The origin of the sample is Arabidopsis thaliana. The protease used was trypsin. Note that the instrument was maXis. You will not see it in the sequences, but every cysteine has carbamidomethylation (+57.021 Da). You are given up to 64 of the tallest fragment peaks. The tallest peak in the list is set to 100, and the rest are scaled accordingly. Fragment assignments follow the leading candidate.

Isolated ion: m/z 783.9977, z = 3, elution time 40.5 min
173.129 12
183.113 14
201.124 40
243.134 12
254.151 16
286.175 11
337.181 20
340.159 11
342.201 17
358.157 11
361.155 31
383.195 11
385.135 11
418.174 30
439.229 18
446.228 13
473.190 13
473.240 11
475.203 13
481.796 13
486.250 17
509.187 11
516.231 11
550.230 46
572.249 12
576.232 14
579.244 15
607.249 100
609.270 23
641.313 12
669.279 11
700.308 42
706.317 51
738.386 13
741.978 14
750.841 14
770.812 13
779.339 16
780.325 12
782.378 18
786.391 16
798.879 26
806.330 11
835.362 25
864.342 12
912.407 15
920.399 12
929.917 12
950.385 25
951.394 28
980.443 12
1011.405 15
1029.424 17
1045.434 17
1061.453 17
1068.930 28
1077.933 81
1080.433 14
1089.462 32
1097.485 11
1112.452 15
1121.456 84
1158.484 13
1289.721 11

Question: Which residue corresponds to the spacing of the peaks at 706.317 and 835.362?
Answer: Here the gap is 129.045, a match for glutamate (E) with its residue mass of 129.043.

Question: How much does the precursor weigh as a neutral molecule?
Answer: 2348.971 Da, i.e. (m/z − 1.00728) × 3.

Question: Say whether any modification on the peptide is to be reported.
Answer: Yes, record oxidation on M2.

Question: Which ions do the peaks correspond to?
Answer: 254.151 internal VGP, 340.159 internal GPGQ, 358.157 internal DEL, 361.155 b(3), 418.174 b(4), 473.190 internal DDEL, 550.230 y(5), 572.249 b(6), 607.249 y(6), 700.308 b(7), 706.317 y(7), 835.362 y(8), 950.385 y(9), 951.394 y(9) 13C, 1029.424 b(10), 1158.484 b(11)

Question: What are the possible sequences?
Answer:
  NM[Oxidation]VGPGQVDDELEDEVGGECGK | confident, 99%